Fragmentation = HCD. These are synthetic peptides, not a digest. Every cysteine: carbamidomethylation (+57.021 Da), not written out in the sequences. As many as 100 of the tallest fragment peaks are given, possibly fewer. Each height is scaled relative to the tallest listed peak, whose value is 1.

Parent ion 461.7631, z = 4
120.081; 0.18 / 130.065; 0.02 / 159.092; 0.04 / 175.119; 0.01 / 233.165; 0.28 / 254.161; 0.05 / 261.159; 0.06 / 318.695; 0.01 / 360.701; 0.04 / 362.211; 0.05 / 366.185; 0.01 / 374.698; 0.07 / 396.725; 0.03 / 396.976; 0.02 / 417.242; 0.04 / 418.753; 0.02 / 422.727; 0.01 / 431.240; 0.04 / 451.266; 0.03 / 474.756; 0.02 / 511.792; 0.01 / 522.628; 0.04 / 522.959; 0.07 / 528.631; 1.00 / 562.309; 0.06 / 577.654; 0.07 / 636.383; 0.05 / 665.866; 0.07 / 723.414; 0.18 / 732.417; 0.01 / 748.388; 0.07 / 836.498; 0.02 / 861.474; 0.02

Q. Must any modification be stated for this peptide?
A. No, none.

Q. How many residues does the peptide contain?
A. Peptide length = 15 residues.

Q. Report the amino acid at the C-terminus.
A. Arginine, i.e. R.

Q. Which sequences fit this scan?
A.
#1 LFPRPPNWLSGKYLR [0.99]

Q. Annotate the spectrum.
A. y(13)+++ (528.63), a(2) (233.17), y(6) (723.41), immonium F (120.08), y(14)+++ (577.65), y(11)++ (665.87), int. PRPPNW (748.39), b(2) (261.16), int. PRPPN (562.31), y(6)++ (362.21), y(5) (636.38), int. PR (254.16), immonium W (159.09), y(3) (451.27), y(13)++++ (396.73), y(7) (836.50), y(13)++++ isotope (396.98), y(7)++ (418.75), y(8)++ (511.79), y(5)++ (318.70), y(1) (175.12)